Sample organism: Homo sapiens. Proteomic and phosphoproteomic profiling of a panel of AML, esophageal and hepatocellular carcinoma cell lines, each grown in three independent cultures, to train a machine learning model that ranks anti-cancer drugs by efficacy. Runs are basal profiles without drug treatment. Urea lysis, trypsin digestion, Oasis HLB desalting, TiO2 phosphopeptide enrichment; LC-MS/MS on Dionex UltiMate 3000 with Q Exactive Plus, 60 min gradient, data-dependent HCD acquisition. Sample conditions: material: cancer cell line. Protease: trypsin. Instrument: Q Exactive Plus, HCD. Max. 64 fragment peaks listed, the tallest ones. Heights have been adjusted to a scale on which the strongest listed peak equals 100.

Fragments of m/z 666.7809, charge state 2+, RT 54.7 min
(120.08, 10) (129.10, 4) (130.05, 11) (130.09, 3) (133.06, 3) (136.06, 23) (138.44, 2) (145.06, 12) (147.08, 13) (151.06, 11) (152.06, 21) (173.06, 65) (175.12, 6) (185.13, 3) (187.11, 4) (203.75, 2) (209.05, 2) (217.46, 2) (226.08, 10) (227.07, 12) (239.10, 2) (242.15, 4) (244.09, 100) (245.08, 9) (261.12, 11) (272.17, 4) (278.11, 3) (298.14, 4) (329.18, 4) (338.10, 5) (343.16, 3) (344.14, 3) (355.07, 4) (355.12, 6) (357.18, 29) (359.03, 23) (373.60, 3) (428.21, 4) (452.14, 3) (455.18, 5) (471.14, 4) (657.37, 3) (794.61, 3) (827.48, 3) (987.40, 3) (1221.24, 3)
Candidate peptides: {"(+43.01)-EALQDVEDENQ": 0.90}
Mods: carbamylation on the N-terminus
Chemical formula: C52H81N15O26
Calculated mass: 1331.5477 Da
Mass error: -0.4 ppm
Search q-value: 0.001
Protein: 14-3-3 protein epsilon (YWHAE, P62258)
Protein's organism: Homo sapiens
Residues whose order the peaks leave open: Q4-E9
Fragment assignments:
m/z 130.05: y1-NH3
m/z 145.06: a1
m/z 147.08: y1
m/z 173.06: b1
m/z 185.13: internal AL
m/z 226.08: b2-H2O
m/z 227.07: internal ED-H2O
m/z 242.15: internal LQ
m/z 244.09: b2
m/z 245.08: internal ED
m/z 261.12: y2
m/z 329.18: a3
m/z 343.16: internal QDV
m/z 344.14: internal DVE
m/z 357.18: b3
m/z 428.21: internal ALQD